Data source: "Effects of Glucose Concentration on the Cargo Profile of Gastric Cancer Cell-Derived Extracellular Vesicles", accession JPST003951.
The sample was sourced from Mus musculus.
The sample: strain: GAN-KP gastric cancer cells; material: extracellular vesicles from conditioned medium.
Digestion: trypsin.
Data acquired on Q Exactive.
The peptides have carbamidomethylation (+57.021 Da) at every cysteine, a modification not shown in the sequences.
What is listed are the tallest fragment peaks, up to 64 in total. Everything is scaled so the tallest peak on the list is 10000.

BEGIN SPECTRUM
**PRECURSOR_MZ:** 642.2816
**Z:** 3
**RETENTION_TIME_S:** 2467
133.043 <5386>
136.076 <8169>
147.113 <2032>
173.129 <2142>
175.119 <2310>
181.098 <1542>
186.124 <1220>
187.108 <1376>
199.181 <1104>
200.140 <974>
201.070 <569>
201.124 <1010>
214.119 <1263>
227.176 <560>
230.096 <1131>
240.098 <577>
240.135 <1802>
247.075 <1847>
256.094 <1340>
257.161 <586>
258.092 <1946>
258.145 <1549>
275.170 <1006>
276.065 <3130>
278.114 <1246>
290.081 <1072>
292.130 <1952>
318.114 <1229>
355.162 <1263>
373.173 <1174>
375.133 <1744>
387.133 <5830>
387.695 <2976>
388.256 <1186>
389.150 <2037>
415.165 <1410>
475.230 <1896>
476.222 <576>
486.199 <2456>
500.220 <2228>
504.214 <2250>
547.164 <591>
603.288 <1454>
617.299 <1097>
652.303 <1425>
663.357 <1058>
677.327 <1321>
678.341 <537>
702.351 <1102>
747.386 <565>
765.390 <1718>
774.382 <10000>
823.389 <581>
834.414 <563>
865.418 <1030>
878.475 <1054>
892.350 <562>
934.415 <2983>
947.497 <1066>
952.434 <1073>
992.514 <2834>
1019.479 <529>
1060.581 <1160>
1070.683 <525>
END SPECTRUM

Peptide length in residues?
The peptide has 16 residues.

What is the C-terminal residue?
Lysine, symbol K.

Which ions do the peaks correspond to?
133.043 -> imm(C(cam)), 147.113 -> y1, 247.075 -> b2, 257.161 -> y2-H2O, 258.145 -> y2-NH3, 275.170 -> y2, 318.114 -> b3, 373.173 -> int DASV, 375.133 -> int CDV, 387.133 -> b4-H2O, 387.695 -> y6^2, 388.256 -> y3, 389.150 -> int ICD, 486.199 -> b5-H2O, 500.220 -> int PCEL, 504.214 -> b5, 547.164 -> int CPCE, 617.299 -> b6, 677.327 -> y5, 774.382 -> y6, 892.350 -> b8, 934.415 -> y7

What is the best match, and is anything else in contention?
MDASVICDVCPCELQK
Assignment confidence: confident

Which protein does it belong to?
Integrin beta-4 (Itgb4, A2A863), residues 448 to 463.

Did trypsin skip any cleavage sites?
None present.

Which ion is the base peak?
The identity of the m/z 774.382 peak is y6: the last 6 residues (PCELQK), charge 1+.

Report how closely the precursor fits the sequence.
Calc. m/z 642.2806, error +1.6 ppm.